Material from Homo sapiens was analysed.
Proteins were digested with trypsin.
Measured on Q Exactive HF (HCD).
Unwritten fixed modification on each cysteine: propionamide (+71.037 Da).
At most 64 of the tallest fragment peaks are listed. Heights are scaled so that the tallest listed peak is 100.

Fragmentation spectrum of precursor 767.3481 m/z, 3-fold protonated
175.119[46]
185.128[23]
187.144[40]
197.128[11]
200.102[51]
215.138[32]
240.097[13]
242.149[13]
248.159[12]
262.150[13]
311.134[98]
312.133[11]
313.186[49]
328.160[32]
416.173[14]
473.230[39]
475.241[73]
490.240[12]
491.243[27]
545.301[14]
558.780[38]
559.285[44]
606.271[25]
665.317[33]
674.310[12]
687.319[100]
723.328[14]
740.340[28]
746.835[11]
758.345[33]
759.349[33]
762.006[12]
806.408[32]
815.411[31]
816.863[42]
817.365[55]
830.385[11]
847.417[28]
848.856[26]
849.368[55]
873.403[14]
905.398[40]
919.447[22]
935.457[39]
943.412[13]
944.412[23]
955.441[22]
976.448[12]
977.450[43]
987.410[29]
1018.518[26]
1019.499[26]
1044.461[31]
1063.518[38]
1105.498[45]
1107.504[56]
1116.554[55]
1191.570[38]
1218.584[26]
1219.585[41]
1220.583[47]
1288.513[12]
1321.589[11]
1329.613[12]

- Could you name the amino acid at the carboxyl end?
  Arginine, R.

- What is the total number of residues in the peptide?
  Its length is 19 residues.

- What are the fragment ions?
  175.119 is y1 +R; 475.241 is y3 +HY; 687.319 is y5 +PD; 815.411 is y6 +K; 1116.554 is y9 +GPF; 558.780 is y9(2+); 746.835 is y12(2+) +SCD; 848.856 is y14(2+) +GM(+15.99); 905.398 is y15(2+) +L; 200.102 is b2 +QA; 328.160 is b3 +Q; 473.230 is y7-NH3(2+); 816.863 is y14-CH4SO(2+); 873.403 is y15-CH4SO(2+); 311.134 is b3-NH3; 559.285 is y9(2+)+i; 817.365 is y14-CH4SO(2+)+i

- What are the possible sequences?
  QAQYLGM(+15.99)SCDGPFKPDHYR (confident, 99%)
Probably co-isolated: IAQLEEQLDNETK, charge 2, m/z 765.89; its peaks: 185.128 is b2; 248.159 is y2; 313.186 is b3; 491.243 is y4; 606.271 is y5; 847.417 is y7; 976.448 is y8; 1105.498 is y9; 1218.584 is y10